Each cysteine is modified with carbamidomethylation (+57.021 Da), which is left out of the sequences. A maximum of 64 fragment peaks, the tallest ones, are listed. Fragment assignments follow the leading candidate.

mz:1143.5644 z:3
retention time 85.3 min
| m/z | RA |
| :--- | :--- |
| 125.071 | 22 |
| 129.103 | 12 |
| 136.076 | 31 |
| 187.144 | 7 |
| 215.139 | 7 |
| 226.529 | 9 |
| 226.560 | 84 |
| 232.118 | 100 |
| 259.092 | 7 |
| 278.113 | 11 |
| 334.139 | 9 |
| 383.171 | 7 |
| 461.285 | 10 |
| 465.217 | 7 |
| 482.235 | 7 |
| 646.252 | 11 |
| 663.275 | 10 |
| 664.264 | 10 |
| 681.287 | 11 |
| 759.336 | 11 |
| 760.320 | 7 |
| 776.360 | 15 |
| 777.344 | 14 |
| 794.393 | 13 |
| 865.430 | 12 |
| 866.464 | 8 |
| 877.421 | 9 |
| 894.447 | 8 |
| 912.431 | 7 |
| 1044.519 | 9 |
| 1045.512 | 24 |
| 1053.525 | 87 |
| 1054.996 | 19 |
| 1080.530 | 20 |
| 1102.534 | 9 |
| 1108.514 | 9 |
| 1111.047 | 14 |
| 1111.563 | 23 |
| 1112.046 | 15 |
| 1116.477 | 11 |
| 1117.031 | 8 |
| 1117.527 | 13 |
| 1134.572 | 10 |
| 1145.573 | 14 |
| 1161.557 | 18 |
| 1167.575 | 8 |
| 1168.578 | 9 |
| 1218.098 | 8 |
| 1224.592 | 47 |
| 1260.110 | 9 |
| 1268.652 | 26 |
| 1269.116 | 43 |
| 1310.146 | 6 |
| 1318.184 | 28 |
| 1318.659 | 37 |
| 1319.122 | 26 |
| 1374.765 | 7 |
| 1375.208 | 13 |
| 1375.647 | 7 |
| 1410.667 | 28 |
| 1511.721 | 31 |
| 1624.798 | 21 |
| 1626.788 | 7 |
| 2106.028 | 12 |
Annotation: {"1053.525": "y(21)++", "1224.592": "y(13)", "1511.721": "y(15)", "136.076": "imm Y", "1318.184": "y(26)++", "1410.667": "y(14)", "1624.798": "y(16)", "1080.530": "y(11)", "1161.557": "y(23)++", "776.360": "b(7)-H2O", "777.344": "b(7)-NH3", "1111.047": "y(22)++", "129.103": "y(1)-H2O", "2106.028": "y(21)", "681.287": "b(6)", "663.275": "b(6)-H2O", "461.285": "y(4)", "664.264": "b(6)-NH3", "1260.110": "y(25)-NH3++", "1168.578": "y(12) isotope", "1102.534": "y(22)-NH3++", "334.139": "b(3)-H2O", "1044.519": "y(21)-H2O++", "1218.098": "y(24)++", "1167.575": "y(12)", "482.235": "internal-PNGNV"}
Candidate sequences:
* STYNNTIVTLTDPNGNVLTWGSGGTAGFEGTRK (good)
Monoisotopic mass: 3427.6644 Da
Precursor error: +2.0 ppm
Share of listed intensity explained: 42%
Protein match: Small ribosomal subunit protein uS11 (rpsK, H9UD71)
Position in protein: 25-57
Taxon: Fervidobacterium pennivorans
Precursor neutral mass: 3427.671 Da
Residues whose order the peaks leave open: S1-T6, V8-T9, P13-V17, G23-E29, G30-K33

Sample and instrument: The analysed material came from Fervidobacterium pennivorans DSM 9078. Sample conditions: strain: DSM 9078; genome: CP003260. Proteolysis was carried out with trypsin. For these measurements the instrument was Orbitrap Exploris 480.